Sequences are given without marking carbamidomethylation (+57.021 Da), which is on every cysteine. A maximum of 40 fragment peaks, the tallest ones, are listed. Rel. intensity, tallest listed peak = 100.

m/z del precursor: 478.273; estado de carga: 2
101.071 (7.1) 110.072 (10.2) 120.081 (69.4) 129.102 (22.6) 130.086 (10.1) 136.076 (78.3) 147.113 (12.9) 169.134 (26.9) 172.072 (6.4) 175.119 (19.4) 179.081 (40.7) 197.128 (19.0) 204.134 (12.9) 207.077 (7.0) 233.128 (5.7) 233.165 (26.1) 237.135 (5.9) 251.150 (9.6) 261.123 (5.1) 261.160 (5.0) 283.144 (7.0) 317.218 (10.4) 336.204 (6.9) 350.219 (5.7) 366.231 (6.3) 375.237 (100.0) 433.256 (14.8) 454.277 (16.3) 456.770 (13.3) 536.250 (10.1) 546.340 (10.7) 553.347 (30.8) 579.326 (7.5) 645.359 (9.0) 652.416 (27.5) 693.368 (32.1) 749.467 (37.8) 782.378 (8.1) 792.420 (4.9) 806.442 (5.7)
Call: [Carbamyl]-YPVVHIGK
Probability correct: 0.99
Close rivals: none in contention
Elemental formula: C45H70N12O11
Theoretical neutral mass: 954.5287 Da
Explained intensity: 68%
Backbone bonds with an ion: 7 of 7
Protein's organism: Homo sapiens
Residues the ladder does not order: none
Fragment annotation: 110.072 [immonium H] | 129.102 [y1-H2O] | 130.086 [y1-NH3] | 136.076 [immonium Y] | 147.113 [y1] | 169.134 [int. PV-CO] | 179.081 [a1] | 197.128 [int. PV] | 204.134 [y2] | 207.077 [b1] | 237.135 [int. VH] | 251.150 [int. HI] | 317.218 [y3] | 336.204 [int. VVH] | 350.219 [int. VHI] | 375.237 [y7²⁺] | 433.256 [int. PVVH] | 454.277 [y4] | 546.340 [int. PVVHI] | 553.347 [y5] | 652.416 [y6] | 749.467 [y7]

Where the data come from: The sample is from Homo sapiens. Digestion: trypsin. Fragmentation = HCD.